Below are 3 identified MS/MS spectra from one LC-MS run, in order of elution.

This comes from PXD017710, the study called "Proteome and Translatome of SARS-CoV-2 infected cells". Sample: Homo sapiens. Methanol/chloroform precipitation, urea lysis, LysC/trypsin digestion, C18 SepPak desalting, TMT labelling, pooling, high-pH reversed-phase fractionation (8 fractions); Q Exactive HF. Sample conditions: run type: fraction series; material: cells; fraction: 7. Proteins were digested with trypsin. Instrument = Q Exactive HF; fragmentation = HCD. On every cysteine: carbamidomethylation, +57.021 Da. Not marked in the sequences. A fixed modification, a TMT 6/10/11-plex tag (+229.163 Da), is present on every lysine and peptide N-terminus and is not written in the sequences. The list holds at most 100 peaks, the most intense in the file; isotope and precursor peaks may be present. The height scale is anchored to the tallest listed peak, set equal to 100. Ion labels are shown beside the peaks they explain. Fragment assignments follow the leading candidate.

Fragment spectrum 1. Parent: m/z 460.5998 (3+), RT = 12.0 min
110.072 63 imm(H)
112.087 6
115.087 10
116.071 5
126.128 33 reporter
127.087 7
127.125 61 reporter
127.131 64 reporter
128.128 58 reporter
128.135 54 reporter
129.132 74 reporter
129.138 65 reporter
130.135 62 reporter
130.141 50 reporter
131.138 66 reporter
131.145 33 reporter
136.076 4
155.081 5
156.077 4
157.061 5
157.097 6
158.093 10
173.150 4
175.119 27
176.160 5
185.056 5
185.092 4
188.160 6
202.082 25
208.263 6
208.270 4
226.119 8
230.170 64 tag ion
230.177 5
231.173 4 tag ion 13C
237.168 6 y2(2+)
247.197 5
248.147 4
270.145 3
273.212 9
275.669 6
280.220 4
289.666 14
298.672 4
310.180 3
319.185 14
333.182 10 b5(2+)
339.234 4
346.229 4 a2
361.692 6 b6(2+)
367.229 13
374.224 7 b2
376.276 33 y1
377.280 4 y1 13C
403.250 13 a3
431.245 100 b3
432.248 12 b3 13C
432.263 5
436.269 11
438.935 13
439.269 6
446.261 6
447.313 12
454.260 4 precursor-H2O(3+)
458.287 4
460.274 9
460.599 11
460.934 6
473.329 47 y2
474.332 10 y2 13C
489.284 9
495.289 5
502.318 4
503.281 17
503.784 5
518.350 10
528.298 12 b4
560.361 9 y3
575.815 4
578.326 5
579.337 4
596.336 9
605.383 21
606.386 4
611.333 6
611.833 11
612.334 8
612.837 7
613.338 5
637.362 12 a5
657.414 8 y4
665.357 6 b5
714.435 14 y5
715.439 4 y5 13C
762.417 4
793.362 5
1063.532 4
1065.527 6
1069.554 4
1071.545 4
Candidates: {"GSGPHGPSPK with an M+1 precursor": "confident"}
Formula: C55[13C]8H101N15[15N]2O17

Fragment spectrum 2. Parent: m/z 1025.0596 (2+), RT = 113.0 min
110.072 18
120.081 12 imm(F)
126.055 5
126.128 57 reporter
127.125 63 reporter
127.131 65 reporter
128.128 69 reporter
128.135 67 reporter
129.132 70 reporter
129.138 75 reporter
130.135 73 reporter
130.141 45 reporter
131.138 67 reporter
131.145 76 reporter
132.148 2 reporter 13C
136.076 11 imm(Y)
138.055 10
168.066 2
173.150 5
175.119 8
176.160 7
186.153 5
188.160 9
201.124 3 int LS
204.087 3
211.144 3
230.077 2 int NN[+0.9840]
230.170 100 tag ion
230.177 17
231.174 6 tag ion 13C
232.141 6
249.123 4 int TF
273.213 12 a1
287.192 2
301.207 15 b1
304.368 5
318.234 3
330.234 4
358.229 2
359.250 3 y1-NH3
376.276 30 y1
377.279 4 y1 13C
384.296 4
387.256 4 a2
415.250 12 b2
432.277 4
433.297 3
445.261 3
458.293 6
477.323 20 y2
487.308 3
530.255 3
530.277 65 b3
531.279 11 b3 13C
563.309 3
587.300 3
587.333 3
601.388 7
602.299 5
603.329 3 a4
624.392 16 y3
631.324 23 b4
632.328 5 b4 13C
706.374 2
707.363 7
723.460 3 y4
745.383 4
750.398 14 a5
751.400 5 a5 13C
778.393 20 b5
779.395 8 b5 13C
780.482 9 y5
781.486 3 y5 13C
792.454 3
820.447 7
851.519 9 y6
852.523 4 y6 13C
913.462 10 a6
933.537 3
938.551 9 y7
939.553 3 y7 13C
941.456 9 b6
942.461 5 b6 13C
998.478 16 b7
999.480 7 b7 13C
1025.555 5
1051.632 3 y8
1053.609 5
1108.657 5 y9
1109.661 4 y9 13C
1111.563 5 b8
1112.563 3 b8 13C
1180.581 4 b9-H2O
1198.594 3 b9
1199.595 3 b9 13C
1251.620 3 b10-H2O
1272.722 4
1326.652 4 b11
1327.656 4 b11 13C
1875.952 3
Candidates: {"ANN[+0.9840]TFYGLSAGVFTK": "confident"}
Formula: C89[13C]8H147N19[15N]2O27

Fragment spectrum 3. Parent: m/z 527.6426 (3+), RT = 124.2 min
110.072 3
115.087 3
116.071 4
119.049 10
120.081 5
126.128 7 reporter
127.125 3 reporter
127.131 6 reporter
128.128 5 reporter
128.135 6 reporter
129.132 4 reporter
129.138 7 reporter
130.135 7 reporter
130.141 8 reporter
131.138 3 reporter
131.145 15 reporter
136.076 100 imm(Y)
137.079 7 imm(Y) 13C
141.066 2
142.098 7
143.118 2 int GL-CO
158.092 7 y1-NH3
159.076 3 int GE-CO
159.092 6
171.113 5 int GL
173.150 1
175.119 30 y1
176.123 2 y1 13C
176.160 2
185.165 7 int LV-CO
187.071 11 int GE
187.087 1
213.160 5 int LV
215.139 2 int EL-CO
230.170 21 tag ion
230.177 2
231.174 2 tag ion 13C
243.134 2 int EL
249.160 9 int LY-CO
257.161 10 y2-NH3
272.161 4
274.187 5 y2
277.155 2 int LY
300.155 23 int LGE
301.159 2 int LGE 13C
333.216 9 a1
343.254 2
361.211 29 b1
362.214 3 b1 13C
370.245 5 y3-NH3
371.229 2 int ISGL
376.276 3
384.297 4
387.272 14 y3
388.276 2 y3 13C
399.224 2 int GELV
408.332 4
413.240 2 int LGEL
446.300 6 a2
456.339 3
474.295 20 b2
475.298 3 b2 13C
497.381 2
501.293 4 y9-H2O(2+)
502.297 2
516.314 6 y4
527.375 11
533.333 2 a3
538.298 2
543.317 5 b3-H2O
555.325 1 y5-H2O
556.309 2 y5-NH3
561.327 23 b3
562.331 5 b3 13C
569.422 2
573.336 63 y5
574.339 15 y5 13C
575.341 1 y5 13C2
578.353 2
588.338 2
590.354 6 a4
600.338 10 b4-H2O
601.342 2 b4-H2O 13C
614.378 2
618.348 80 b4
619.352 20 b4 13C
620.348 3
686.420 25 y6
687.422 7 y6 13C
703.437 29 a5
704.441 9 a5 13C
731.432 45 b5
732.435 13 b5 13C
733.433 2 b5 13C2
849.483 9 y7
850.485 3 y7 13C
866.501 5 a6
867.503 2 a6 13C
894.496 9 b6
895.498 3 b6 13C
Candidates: {"MISGLYLGELVR with an M+1 precursor": "confident"}
Formula: C69[13C]4H123N16[15N]O19S